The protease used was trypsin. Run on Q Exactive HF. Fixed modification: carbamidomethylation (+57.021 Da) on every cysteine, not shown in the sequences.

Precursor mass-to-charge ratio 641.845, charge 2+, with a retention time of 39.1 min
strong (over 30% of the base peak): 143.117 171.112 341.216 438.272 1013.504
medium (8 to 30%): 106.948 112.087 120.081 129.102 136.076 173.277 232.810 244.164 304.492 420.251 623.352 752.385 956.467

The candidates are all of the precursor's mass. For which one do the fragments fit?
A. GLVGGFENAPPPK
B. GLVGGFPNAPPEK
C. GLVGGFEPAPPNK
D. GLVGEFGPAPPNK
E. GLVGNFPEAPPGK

Option A. Matched b and y ion counts: 8 for A, 4 for B, 5 for C, 4 for D and 3 for E.

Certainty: 99%
Peak annotations: y2 = 244.164 | y3 = 341.216 | y4 = 438.272 | y6 = 623.352 | y7 = 752.385 | y9 = 956.467 | y10 = 1013.504 | b2 = 171.112 | y1-H2O = 129.102 | a2 = 143.117 | imm. F = 120.081